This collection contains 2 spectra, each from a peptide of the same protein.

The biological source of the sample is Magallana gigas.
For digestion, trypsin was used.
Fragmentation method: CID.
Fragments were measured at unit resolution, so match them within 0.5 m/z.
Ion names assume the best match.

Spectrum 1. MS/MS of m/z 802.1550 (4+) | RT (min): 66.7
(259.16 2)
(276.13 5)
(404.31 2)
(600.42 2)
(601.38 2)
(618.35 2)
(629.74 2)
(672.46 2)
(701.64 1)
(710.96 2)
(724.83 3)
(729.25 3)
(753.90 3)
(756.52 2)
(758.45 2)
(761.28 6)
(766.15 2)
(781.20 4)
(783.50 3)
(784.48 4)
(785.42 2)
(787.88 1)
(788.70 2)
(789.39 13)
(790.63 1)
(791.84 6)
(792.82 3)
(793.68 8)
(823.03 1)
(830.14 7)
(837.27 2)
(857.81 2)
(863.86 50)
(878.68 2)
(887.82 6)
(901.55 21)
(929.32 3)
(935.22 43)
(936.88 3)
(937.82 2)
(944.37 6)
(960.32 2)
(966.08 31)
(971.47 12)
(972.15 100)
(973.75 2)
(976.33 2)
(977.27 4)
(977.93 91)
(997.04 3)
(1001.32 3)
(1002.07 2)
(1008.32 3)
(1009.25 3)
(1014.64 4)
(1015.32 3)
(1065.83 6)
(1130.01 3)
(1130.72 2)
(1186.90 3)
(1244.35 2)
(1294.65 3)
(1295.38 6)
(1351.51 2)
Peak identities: 1008.32 y16++, 1065.83 y17++ +D, 1130.01 y18++ +E, 1186.90 y19++ +L, 1244.35 y20++ +D, 1294.65 y21++ +T, 863.86 y21+++, 1351.51 y22++ +I, 600.42 b5-H2O, 966.08 b16-H2O++, 901.55 b15-H2O++ or y22+++, 935.22 y23+++ or y15-H2O++, 971.47 y24-H2O+++ or b24-H2O+++, 977.93 y24+++ or b24+++
Best match: FQQTITDLEDQLEEEEQSRQKLQLEK
Confidence: 0.99

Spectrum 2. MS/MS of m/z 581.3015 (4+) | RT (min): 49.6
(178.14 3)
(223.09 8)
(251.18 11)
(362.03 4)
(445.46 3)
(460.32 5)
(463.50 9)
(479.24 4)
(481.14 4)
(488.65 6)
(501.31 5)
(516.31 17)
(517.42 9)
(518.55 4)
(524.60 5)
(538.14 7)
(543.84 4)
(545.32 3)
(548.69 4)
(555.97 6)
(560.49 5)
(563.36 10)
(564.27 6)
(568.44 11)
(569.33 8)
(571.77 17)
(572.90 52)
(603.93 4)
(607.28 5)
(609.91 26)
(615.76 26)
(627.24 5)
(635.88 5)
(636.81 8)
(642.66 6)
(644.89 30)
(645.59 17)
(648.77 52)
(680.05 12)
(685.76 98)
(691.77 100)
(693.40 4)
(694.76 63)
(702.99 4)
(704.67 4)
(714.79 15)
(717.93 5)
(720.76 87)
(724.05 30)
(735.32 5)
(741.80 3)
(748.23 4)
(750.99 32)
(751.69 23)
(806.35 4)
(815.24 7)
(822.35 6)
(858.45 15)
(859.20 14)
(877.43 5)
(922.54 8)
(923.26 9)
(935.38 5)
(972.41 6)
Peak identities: 445.46 y4, 694.76 y12++, 463.50 y12+++, 750.99 y13++ +L, 815.24 y14++ +Q, 858.45 y15++ +S, 572.90 y15+++, 615.76 y16+++ +Q, 972.41 y17++ +V, 648.77 y17+++, 691.77 y18+++ +E, 720.76 y19+++ +S, 251.18 b2 +YS, 571.77 y10-H2O++, 644.89 y11++ or y6, 685.76 y12-H2O++ or y18-H2O+++
Best match: YSEVQSQLVEEEEKAKQLGK
Confidence: 0.99

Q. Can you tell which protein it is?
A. Myosin heavy chain, non-muscle (CGI_10008717, K1QXX7).